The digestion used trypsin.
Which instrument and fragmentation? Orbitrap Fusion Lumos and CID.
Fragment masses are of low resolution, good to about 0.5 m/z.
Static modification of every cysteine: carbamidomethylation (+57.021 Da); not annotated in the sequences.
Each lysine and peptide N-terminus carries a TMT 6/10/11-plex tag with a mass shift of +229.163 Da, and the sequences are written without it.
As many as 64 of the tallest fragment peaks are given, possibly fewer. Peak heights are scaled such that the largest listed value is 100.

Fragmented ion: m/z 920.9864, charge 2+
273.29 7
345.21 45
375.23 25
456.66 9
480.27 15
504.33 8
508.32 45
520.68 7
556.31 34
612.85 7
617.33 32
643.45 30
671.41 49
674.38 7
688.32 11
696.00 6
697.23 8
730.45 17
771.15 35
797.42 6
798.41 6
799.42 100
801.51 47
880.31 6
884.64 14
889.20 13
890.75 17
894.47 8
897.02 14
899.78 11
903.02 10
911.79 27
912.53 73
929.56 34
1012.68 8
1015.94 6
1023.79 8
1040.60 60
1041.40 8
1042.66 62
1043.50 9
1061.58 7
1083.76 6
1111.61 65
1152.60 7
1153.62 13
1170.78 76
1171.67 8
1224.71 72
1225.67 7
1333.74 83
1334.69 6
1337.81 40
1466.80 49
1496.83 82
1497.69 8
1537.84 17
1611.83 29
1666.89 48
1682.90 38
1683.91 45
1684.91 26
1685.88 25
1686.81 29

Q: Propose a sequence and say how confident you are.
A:
* DYYQLQAILEAER [almost certain]

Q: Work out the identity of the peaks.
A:
- 799.42: b4
- 1333.74: y11
- 1496.83: y12
- 1170.78: y10
- 1224.71: b8
- 1111.61: b7
- 1042.66: y9
- 1040.60: b6
- 671.41: b3
- 1466.80: b10
- 1666.89: b12
- 801.51: y7
- 345.21: b1
- 508.32: b2
- 1337.81: b9
- 929.56: y8
- 617.33: y5
- 643.45: a3
- 375.23: y3
- 1537.84: b11
- 730.45: y6
- 480.27: a2
- 884.64: a5
- 1153.62: y10-NH3
- 1043.50: y9 isotope
- 504.33: y4
- 1012.68: a6
- 1497.69: y12 isotope
- 1171.67: y10 isotope
- 894.47: b5-H2O
- 1152.60: y10-H2O
- 1225.67: b8 isotope
- 1083.76: a7
- 1334.69: y11 isotope